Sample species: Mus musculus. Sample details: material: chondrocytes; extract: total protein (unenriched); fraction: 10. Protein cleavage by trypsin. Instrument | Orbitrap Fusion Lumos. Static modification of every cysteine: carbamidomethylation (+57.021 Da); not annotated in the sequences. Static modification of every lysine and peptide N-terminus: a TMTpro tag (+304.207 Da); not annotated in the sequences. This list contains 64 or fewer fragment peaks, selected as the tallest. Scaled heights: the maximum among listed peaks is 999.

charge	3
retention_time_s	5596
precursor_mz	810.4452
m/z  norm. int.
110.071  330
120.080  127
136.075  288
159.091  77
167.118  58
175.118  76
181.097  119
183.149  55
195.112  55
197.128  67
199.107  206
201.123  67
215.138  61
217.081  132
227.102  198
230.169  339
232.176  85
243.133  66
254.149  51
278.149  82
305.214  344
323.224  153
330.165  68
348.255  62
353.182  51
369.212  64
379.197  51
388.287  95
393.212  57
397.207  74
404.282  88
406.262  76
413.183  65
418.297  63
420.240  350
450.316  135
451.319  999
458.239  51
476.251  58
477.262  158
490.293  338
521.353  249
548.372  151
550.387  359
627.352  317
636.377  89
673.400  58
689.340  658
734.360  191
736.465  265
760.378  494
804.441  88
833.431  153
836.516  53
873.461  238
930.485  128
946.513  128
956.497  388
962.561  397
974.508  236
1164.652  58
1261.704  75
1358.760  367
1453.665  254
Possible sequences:
- DGPN(deam)ALTPPPTTPEWVK [confident]
Mods: deamidation on N4 | Calculated monoisotopic mass: 2428.3135 Da | Explained intensity: 59% | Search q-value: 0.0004 | Measured neutral mass: 2428.314 Da | Order taken from the database: P3-N4, P13-E14
Peak identities:
- 451.32: y1
- 550.39: y2
- 736.47: y3
- 962.56: y5
- 1164.65: y7
- 1261.70: y8
- 1358.76: y9
- 420.24: b1
- 477.26: b2
- 689.34: b4
- 760.38: b5
- 873.46: b6
- 974.51: b7
- 956.50: b7-H2O
- 946.51: a7
- 804.44: prec-H2O+++
- 167.12: PP-CO internal
- 181.10: TP-H2O internal
- 195.11: PP internal
- 197.13: LT-H2O internal
- 199.11: TP internal
- 215.14: LT internal
- 227.10: PE internal
- 393.21: TPPP internal
- 397.21: PN(deam)AL internal
- 413.18: PEW internal
- 159.09: imm. W
- 305.21: whole tag